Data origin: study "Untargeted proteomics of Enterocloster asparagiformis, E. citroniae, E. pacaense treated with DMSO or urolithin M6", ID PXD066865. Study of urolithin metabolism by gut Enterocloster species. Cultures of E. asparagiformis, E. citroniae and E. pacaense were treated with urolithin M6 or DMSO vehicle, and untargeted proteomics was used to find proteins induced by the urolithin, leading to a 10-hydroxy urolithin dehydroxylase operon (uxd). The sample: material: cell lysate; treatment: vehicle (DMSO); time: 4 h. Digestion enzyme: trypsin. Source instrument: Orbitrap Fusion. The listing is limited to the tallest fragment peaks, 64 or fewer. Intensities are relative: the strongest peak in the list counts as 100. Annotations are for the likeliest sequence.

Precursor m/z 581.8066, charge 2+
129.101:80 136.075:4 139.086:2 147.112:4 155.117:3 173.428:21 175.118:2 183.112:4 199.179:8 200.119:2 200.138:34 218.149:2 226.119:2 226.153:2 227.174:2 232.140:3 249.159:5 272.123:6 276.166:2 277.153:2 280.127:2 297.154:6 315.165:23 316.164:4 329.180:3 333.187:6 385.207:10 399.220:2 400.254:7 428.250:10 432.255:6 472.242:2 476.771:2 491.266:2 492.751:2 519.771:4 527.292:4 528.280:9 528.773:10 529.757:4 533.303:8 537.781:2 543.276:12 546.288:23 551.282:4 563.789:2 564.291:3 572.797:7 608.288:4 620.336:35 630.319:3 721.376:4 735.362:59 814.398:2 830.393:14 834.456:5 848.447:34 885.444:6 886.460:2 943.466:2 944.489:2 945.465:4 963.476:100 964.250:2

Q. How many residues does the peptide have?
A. Residue count: 11.

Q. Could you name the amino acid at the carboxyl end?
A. R (arginine).

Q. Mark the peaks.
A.
ion	m/z
y1	175.118
y2	232.140
y3	333.187
y4	432.255
y5	533.303
y6	620.336
y7	735.362
y8	848.447
y9	963.476
y10++	546.288
b2	200.138
b3	315.165
b4	428.250
b5	543.276
y3-NH3	316.164
y9-H2O	945.465
y10-NH3++	537.781
b2-NH3	183.112
b3-H2O	297.154
a4	400.254
parent-H2O++	572.797
KDID internal	472.242

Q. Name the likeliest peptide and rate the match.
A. AKDIDSTVTGR
P(correct): 99%
Other candidates: none found

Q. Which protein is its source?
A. Probable nitronate monooxygenase (fabK, A0AA41FIQ4, Enterocloster citroniae), residues 225 to 235; the same sequence is also encoded elsewhere (other genes: 2).